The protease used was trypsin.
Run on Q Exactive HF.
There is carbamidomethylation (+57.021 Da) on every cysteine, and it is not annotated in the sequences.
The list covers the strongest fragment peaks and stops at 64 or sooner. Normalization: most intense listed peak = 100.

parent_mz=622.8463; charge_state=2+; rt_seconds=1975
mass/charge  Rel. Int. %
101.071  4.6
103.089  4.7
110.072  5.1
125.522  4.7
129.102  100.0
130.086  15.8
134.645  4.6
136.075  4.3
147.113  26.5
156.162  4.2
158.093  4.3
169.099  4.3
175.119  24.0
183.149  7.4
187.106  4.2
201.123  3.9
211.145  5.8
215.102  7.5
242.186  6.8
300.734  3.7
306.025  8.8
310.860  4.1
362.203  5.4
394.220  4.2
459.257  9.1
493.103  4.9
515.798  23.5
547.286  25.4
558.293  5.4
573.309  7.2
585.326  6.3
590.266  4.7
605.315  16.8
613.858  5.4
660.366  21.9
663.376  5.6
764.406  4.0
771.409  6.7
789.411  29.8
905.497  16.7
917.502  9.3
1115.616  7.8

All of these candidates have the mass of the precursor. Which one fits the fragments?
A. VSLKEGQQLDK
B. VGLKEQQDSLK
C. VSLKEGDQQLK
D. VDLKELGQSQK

Which one? D, VDLKELGQSQK.

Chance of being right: 99%
Ion assignments:
| m/z | ion |
|---|---|
| 129.102 | y1-H2O+ |
| 789.411 | y7+ |
| 147.113 | y1+ |
| 547.286 | y5+ |
| 515.798 | y9++ |
| 660.366 | y6+ |
| 130.086 | y1-NH3+ |
| 917.502 | y8+ |
| 459.257 | y8++ |
| 215.102 | b2+ |
| 573.309 | y10++ |
| 242.186 | internal LK |
| 585.326 | b5+ |
| 362.203 | y3+ |
| 101.071 | Q immonium |
| 187.106 | a2+ |